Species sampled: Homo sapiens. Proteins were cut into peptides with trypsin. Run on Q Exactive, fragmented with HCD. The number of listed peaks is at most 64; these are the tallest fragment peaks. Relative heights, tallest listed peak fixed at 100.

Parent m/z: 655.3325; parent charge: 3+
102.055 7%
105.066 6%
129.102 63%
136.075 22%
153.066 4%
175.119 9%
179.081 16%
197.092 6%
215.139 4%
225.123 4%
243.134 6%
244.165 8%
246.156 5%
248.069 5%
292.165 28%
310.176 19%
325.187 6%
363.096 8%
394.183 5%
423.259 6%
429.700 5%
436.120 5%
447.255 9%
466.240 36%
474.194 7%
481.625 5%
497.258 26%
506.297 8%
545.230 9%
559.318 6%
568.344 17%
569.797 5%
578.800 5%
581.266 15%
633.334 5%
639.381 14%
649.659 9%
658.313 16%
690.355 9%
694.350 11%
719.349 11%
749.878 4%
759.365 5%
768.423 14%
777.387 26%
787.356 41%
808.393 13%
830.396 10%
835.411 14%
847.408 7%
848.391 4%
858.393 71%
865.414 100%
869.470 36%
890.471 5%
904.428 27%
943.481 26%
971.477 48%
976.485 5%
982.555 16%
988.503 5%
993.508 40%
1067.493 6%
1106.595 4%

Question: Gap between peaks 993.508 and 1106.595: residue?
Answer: Difference 113.087, in line with leucine or isoleucine (L/I) (residue mass 113.084).

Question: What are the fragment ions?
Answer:
- y1, 175.119
- y4, 466.240
- y5, 581.266
- y6, 694.350
- y7, 808.393
- y8, 865.414
- y9, 993.508
- y9^2+, 497.258
- y10, 1106.595
- b4, 474.194
- b5, 545.230
- b6, 658.313
- b7, 787.356
- b7^2+, 394.183
- b8, 858.393
- b8^2+, 429.700
- b9, 971.477
- b11^2+, 578.800
- b14^2+, 749.878
- y8-H2O, 847.408
- y8-NH3, 848.391
- y9-NH3, 976.485
- b11-H2O^2+, 569.797
- a7, 759.365
- a8, 830.396
- a9, 943.481
- p-NH3^3+, 649.659
- internal LE-CO, 215.139
- internal LE-H2O, 225.123
- internal LE, 243.134
- immonium E, 102.055

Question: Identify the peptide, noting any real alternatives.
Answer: SRDDALEAIKGNLDGFSR (prob. 0.99)

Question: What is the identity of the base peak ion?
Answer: m/z 865.414 is assigned as y8, that is, the last 8 residues (GNLDGFSR), charge 1+.

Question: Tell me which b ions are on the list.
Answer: b4, b5, b6, b7, b8, b9, b11 and b14.